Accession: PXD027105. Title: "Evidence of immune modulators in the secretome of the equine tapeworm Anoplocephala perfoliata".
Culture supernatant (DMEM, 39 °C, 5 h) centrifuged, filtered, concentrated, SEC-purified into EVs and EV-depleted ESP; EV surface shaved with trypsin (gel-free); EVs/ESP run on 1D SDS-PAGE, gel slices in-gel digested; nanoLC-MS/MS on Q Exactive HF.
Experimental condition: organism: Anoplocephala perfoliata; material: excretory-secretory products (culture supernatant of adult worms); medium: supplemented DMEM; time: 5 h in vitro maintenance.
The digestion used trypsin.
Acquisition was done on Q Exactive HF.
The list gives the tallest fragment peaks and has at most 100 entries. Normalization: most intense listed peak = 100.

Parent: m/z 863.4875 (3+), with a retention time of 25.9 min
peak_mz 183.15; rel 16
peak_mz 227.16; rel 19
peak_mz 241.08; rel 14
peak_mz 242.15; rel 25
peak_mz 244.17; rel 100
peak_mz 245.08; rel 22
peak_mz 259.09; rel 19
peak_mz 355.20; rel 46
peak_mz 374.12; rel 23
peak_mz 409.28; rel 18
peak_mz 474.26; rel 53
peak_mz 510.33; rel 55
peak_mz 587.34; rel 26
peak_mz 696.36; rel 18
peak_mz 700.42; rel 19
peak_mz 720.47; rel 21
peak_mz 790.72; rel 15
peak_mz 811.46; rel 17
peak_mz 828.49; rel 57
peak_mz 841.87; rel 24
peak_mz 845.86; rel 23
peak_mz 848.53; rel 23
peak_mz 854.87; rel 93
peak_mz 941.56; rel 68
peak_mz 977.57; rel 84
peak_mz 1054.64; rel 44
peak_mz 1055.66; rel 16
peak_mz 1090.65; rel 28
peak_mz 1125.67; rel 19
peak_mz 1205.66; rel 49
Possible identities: {"LPVVTPLQELDEEALIQILTEPK": "almost certain"}
Mods: none | Molecular formula: C118H198N26O38 | Monoisotopic mass: 2587.4360 Da | Neutral mass: 2587.441 Da
Identified fragments: 183.15 [a2]; 241.08 [internal EE-H2O]; 242.15 [internal LQ]; 244.17 [y2]; 245.08 [internal DE]; 259.09 [internal EE]; 355.20 [y3-H2O]; 374.12 [internal DEE]; 409.28 [b4]; 474.26 [y4]; 510.33 [b5]; 587.34 [y5]; 700.42 [y6]; 720.47 [b7]; 811.46 [y7-NH3]; 828.49 [y7]; 848.53 [b8]; 941.56 [y8]; 977.57 [b9]; 1054.64 [y9]; 1090.65 [b10]; 1125.67 [y10]; 1205.66 [b11]